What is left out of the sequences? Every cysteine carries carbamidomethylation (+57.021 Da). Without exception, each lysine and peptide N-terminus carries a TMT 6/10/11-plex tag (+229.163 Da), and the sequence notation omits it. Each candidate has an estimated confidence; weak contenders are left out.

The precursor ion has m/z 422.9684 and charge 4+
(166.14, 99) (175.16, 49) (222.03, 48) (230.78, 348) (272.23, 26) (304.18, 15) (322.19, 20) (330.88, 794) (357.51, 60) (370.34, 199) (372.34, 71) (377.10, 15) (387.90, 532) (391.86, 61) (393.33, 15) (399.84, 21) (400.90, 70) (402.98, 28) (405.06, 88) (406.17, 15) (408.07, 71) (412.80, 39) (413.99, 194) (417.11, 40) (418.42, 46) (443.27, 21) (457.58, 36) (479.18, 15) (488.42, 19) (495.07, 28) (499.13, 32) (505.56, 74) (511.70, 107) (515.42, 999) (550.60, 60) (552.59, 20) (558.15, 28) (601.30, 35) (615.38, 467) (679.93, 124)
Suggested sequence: RAQEEADAEERR 99%
Modifications: only the fixed ones; Chemical formula: C64[13C]4H114N23[15N]O26; Calculated monoisotopic mass: 1687.8441 Da; Precursor mass error: +0.3 ppm; Intensity explained: 68%; Backbone bonds with an ion: 5 of 11; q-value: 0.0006; From protein: Neurosecretory protein VGF (Vgf, Q0VGU4); Species: Mus musculus; Measured neutral mass: 1687.844 Da
Peaks accounted for:
y_2^2 166.14
y_1 175.16
y_3^2 230.78
y_5^2 330.88
y_6^2 387.90
y_3-NH3 443.27
b_7^2 515.42
b_9^2 615.38
b_10^2 679.93

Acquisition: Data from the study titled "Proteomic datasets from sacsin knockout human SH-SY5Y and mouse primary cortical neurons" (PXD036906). Sampled organism(s): Mus musculus. For digestion, trypsin was used. Note that fragmentation was by CID. Fragments were measured at unit resolution, so match them within 0.5 m/z.